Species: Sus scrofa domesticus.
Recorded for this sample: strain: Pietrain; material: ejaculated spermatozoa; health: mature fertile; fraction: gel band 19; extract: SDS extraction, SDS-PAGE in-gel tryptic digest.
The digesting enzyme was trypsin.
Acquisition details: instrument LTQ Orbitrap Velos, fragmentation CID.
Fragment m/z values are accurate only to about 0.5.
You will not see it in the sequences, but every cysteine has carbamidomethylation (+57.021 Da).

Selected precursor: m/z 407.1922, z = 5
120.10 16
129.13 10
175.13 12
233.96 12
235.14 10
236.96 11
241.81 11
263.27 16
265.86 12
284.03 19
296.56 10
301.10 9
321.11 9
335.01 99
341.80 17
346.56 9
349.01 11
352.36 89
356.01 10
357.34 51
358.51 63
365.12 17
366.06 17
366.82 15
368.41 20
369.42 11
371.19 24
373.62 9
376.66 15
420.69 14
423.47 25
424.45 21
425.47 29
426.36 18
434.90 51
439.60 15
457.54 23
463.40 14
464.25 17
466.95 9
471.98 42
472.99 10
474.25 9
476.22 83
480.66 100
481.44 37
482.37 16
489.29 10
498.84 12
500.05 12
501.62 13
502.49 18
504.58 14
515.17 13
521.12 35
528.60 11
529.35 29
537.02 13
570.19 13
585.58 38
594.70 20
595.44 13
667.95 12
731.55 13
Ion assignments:
175.13 y1 +R
335.01 y2 +C
471.98 y3 +H
667.95 y10++
570.19 b5
480.66 b8++ +KFD
521.12 b13+++
434.90 y6++ or b11+++
120.10 imm F
472.99 y3 13C
Ranking:
  LGRNEKFDFGHW[+15.9949]GHCR, 65%
  LGRNEKFDFGH[+15.9949]WGHCR, 5%
  other, 30%
The site of the modification is ambiguous.